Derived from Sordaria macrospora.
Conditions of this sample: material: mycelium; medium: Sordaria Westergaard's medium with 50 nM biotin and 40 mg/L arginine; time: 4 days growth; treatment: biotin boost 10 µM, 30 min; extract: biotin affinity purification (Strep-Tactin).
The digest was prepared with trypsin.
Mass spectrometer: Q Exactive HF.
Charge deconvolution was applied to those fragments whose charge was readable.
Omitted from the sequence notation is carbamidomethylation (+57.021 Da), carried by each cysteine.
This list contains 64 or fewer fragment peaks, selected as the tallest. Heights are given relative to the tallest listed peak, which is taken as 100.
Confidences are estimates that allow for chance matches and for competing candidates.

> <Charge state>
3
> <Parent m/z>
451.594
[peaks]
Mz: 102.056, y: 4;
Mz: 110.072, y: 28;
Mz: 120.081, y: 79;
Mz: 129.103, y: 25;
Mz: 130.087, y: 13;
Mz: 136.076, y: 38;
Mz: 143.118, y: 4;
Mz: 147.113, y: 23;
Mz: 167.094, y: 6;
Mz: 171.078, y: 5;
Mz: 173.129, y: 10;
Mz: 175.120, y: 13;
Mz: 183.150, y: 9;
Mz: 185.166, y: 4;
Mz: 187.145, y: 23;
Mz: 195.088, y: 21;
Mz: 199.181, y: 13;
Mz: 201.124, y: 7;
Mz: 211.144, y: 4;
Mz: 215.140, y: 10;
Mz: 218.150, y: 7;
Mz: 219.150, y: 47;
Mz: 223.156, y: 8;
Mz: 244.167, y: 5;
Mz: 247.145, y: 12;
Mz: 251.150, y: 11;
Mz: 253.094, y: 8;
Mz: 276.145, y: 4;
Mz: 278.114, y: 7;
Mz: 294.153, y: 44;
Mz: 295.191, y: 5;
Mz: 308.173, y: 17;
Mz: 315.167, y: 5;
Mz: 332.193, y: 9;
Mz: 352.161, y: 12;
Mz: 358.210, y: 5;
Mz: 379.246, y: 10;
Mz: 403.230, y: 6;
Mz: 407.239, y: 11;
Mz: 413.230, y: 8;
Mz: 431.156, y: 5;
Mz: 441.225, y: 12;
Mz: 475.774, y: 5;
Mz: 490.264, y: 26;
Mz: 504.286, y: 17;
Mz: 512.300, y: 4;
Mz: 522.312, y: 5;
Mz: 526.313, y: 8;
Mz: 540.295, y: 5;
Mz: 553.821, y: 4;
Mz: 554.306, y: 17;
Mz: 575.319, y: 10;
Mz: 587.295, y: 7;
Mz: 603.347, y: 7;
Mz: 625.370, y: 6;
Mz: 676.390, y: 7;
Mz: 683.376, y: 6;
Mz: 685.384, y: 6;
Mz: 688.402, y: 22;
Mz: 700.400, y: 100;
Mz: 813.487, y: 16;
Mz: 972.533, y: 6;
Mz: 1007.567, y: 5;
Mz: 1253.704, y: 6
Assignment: VFVGHLPISANAK
Conf.: 99%
Molecular formula: C63H101N17O16 | Calculated monoisotopic mass: 1351.7612 Da | From protein: Alanine--tRNA ligase (ALA1, A0A8S8ZG11) | Position in protein: 992-1004 | Taxon: Sordaria macrospora | Precursor neutral mass: 1351.760 Da | Residues whose order the peaks leave open: G4-H5
Peak annotations: 110.072 imm. H, 120.081 imm. F, 129.103 y1-H2O, 130.087 y1-NH3, 147.113 y1, 167.094 internal GH-CO, 183.150 internal LP-CO, 195.088 internal GH, 201.124 y2-NH3, 211.144 internal LP, 218.150 y2, 219.150 a2, 223.156 internal HL-CO, 247.145 b2, 251.150 internal HL, 308.173 internal GHL, 315.167 y3-NH3, 332.193 y3, 407.239 internal VGHL, 441.225 internal FVGH, 475.774 b9++, 490.264 y5, 504.286 y10++, 512.300 a5, 540.295 b5, 553.821 y11++, 603.347 y6, 683.376 y7-NH3, 700.400 y7, 813.487 y8, 1007.567 y10, 1253.704 y12